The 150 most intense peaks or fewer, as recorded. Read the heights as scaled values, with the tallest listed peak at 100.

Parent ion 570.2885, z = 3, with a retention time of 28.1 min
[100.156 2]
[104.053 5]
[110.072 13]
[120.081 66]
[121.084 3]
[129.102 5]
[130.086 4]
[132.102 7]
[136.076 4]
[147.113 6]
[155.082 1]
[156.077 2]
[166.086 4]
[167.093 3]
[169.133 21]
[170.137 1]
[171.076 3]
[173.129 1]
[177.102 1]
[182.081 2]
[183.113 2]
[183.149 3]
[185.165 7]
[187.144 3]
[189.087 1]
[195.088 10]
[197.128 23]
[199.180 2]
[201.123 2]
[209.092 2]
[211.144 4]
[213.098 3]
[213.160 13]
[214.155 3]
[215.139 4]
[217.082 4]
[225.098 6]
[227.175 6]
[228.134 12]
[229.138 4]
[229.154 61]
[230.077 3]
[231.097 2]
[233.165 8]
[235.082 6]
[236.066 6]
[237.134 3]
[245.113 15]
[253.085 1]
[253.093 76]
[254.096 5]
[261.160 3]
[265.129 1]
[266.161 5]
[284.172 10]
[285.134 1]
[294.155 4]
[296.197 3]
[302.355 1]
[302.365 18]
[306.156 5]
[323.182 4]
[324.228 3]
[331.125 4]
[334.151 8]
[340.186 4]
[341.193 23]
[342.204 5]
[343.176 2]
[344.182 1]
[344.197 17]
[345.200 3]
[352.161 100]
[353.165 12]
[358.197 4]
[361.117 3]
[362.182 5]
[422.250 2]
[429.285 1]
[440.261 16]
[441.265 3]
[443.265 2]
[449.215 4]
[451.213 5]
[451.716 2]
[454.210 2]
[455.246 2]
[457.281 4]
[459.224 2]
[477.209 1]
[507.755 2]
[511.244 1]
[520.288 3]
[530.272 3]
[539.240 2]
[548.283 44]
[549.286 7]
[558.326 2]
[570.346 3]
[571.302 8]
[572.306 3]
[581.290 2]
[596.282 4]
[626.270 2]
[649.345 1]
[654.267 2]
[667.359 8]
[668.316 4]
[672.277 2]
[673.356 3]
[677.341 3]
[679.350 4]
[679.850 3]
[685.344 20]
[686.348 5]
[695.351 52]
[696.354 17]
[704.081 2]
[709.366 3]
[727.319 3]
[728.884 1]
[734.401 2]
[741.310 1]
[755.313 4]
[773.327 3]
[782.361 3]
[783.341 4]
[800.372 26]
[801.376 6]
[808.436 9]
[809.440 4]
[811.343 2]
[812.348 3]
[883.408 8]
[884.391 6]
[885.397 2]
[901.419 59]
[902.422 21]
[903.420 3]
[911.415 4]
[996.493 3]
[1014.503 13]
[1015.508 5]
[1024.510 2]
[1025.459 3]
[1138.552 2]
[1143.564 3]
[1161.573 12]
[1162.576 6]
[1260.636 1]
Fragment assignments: 147.113 (y1) | 284.172 (y2) | 341.193 (y3) | 440.261 (y4) | 685.344 (y6) | 343.176 (y6++) | 800.372 (y7) | 901.419 (y8) | 451.213 (y8++) | 1014.503 (y9) | 507.755 (y9++) | 1161.573 (y10) | 581.290 (y10++) | 1260.636 (y11) | 679.350 (y12++) | 728.884 (y13++) | 253.093 (b2) | 352.161 (b3) | 449.215 (b4) | 548.283 (b5) | 695.351 (b6) | 808.436 (b7) | 455.246 (b8++) | 1024.510 (b9) | 1138.552 (b10) | 129.102 (y1-H2O) | 130.086 (y1-NH3) | 266.161 (y2-H2O) | 323.182 (y3-H2O) | 422.250 (y4-H2O) | 668.316 (y6-NH3) | 782.361 (y7-H2O) | 783.341 (y7-NH3) | 883.408 (y8-H2O) | 884.391 (y8-NH3) | 996.493 (y9-H2O) | 1143.564 (y10-H2O) | 235.082 (b2-H2O) | 334.151 (b3-H2O) | 530.272 (b5-H2O) | 677.341 (b6-H2O) | 225.098 (a2) | 520.288 (a5) | 667.359 (a6) | 167.093 (int(GH-CO)) | 169.133 (int(VP-CO)) | 187.144 (int(IT-CO)) | 189.087 (int(TD-CO)) | 195.088 (int(GH)) | 197.128 (int(VP)) | 215.139 (int(IT)) | 217.082 (int(TD)) | 230.077 (int(DN)) | 233.165 (int(FI-CO)) | 237.134 (int(HV)) | 261.160 (int(FI)) | 294.155 (int(VGH)) | 296.197 (int(VPV)) | 331.125 (int(TDN)) | 344.197 (int(PVF)) | 361.117 (int(DNM)) | 443.265 (int(VPVF)) | 457.281 (int(PVFI)) | 558.326 (int(PVFIT)) | 673.356 (int(PVFITD)) | 104.053 (immonium M) | 110.072 (immonium H) | 120.081 (immonium F) | 121.084 (immonium F 13C) | 170.137 (int(VP-CO) 13C) | 254.096 (b2 13C) | 345.200 (int(PVF) 13C) | 353.165 (b3 13C) | 441.265 (y4 13C) | 451.716 (y8++ 13C) | 549.286 (b5 13C) | 679.850 (y12++ 13C) | 686.348 (y6 13C) | 696.354 (b6 13C) | 801.376 (y7 13C) | 809.440 (b7 13C) | 885.397 (y8-NH3 13C) | 902.422 (y8 13C) | 903.420 (y8 13C2) | 1015.508 (y9 13C) | 1162.576 (y10 13C)
Candidates:
  DHVPVFITDNMVGHK (0.99)
Modified residues: none; Precursor error: +2.0 ppm; Matched intensity: 76%; Backbone bonds with an ion: 13 of 14; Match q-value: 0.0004; Species: Legionella pneumophila

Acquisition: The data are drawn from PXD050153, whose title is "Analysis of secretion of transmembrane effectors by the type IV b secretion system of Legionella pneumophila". Sample species: Legionella pneumophila. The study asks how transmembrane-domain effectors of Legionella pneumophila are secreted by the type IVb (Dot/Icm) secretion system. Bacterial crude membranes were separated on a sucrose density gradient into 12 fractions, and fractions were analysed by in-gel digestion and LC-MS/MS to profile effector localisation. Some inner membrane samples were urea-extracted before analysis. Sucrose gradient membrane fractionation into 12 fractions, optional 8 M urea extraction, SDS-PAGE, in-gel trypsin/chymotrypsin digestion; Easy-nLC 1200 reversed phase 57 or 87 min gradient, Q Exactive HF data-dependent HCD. The proteins underwent trypsin digestion. Fragmentation | HCD.